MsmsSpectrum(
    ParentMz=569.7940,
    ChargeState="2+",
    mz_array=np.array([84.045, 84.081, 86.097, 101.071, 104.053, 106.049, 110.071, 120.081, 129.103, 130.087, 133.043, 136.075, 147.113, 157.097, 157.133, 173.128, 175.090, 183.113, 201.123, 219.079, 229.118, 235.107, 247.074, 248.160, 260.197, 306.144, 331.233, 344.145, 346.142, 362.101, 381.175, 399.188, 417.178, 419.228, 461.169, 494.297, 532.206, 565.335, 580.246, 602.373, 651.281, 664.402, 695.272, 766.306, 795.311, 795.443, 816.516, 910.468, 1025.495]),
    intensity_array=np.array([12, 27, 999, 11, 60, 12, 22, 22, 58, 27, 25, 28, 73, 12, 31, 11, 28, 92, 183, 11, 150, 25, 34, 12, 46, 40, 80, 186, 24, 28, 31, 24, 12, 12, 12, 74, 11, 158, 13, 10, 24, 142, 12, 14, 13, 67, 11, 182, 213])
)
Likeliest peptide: IDDMVAYALK
Confidence: firm
Modifications: none
Theoretical neutral mass: 1137.5740 Da
Mass error: -0.5 ppm
Cleavages seen: 9 of 9
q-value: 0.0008
Observed mass: 1137.573 Da
Matched peaks: 147.113: y1, 260.197: y2, 331.233: y3, 494.297: y4, 565.335: y5, 664.402: y6, 795.443: y7, 910.468: y8, 1025.495: y9, 229.118: b2, 344.145: b3, 129.103: y1-H2O, 130.087: y1-NH3, 201.123: a2, 219.079: internal DM-CO, 235.107: internal AY, 247.074: internal DM, 306.144: internal AYA, 346.142: internal DMV, 362.101: internal DDM, 417.178: internal DMVA, 419.228: internal AYAL, 461.169: internal DDMV, 84.081: K-NH3 immonium, 86.097: L/I immonium, 104.053: M immonium, 136.075: Y immonium

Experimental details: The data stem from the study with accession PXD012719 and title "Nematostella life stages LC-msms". Derived from Nematostella vectensis. Digestion was done with trypsin. MS instrument: Q Exactive. The software merged each recognised isotope cluster into one peak at charge 1.